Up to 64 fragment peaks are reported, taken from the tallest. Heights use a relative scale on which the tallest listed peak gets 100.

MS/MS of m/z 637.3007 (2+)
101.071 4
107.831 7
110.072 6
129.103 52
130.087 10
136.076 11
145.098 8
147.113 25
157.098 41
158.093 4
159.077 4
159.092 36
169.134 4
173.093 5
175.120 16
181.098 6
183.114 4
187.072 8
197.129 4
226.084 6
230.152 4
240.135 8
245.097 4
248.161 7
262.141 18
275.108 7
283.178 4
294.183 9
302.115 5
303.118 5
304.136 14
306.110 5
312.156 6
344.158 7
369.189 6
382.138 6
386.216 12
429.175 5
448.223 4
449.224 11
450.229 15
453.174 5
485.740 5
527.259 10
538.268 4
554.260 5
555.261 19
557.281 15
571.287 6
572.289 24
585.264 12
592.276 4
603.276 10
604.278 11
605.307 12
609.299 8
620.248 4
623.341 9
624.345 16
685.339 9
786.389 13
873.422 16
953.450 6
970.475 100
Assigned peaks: y1 = 175.120 | y3 = 386.216 | y5 = 557.281 | y6 = 685.339 | y7 = 786.389 | y8 = 873.422 | y9 = 970.475 | y9^2 = 485.740 | b2 = 157.098 | b3 = 304.136 | y1-NH3 = 158.093 | y3-NH3 = 369.189 | y9-NH3 = 953.450 | b3-CH4SO = 240.135 | a2 = 129.103 | precursor-CH4SO^2 = 605.307 | int M[Oxidation]P = 245.097 | int PSTQGN = 585.264 | Q immonium = 101.071
Candidates:
1. GVM[Oxidation]PSTQGNPNR, probability 0.99
Modified residues: oxidation on M3; Theoretical neutral mass: 1272.5881 Da; Error: -1.0 ppm; Matched intensity: 47%; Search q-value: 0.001; Precursor neutral mass: 1272.587 Da; Residues whose order the peaks leave open: G1-V2, G8-N9, P10-N11

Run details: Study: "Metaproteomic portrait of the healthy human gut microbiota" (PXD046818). The sample: organism: human gut metagenome; material: feces; clinical group: healthy. Cleaved with trypsin. Instrument: orbitrap (fragmentation by HCD).